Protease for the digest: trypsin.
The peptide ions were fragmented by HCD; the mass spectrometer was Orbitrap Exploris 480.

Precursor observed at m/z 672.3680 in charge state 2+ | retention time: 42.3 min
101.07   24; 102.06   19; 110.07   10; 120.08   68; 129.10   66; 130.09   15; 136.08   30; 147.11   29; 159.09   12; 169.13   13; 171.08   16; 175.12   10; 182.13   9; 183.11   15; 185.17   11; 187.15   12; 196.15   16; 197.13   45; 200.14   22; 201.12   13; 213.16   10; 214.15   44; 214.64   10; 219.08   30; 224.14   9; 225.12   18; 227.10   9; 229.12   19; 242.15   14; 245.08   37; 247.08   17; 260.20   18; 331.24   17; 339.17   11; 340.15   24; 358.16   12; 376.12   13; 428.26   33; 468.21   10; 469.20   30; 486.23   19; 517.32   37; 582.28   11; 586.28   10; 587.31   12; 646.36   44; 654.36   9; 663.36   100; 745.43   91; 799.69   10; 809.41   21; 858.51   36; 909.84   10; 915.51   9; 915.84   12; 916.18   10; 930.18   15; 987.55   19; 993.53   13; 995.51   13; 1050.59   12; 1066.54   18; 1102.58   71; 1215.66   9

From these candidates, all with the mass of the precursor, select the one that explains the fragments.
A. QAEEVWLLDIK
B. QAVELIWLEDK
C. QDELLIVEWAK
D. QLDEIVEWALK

D, which is QLDEIVEWALK.

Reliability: 0.99
Fragment assignments: 663.36 -> precursor-H2O²⁺, 745.43 -> y6, 1102.58 -> y9, 129.10 -> y1-H2O, 214.15 -> a2, 646.36 -> y5, 517.32 -> y4, 245.08 -> int DE, 858.51 -> y7, 469.20 -> b4-NH3, 147.11 -> y1, 340.15 -> b3-NH3, 101.07 -> a1, 809.41 -> b7-H2O, 102.06 -> imm. E, 987.55 -> y8, 229.12 -> int LD, 260.20 -> y2, 225.12 -> b2-NH3, 331.24 -> y3, 130.09 -> y1-NH3, 242.15 -> b2, 201.12 -> int LD-CO, 358.16 -> int LDE, 159.09 -> imm. W, 582.28 -> b5-NH3, 185.17 -> int IV-CO, 339.17 -> b3-H2O, 468.21 -> b4-H2O, 213.16 -> int IV, 224.14 -> b2-H2O, 1215.66 -> y10